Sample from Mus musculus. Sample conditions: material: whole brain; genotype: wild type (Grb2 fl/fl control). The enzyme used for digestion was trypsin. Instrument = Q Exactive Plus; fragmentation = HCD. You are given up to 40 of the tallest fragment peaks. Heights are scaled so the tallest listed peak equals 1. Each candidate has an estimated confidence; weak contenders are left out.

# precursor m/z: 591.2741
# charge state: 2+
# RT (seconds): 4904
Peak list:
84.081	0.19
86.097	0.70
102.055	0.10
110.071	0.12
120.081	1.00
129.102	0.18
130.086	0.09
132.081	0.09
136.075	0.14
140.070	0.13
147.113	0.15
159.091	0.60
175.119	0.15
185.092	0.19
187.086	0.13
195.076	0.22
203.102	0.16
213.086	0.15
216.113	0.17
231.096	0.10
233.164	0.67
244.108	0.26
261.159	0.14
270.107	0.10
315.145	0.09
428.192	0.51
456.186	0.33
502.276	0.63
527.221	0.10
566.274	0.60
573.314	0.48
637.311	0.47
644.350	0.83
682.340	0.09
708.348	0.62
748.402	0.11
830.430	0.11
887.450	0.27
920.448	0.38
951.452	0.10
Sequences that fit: {"ETGWAAPFM[+15.9949]R": "confident, 99%"}
Modified residues: oxidation on M9
Monoisotopic mass: 1180.5335 Da
Mass error: +0.1 ppm
Intensity explained: 60%
Bonds covered: 5 of 9
Source protein: Synaptophysin (Syp, Q62277)
Protein positions: 226-235
Protein's organism: Mus musculus
Order not shown by the fragments: E1-T2, G3-W4, P7-M9
Fragment matches:
* 175.119 = y_1
* 566.274 = y_4
* 637.311 = y_5
* 708.348 = y_6
* 951.452 = y_8
* 231.096 = b_2
* 502.276 = y_4-CH4SO
* 573.314 = y_5-CH4SO
* 644.350 = y_6-CH4SO
* 830.430 = y_7-CH4SO
* 887.450 = y_8-CH4SO
* 213.086 = b_2-H2O
* 270.107 = b_3-H2O
* 456.186 = b_4-H2O
* 527.221 = b_5-H2O
* 102.055 = a_1
* 203.102 = a_2
* 315.145 = int(GWA)
* 120.081 = Imm-F
* 159.091 = Imm-W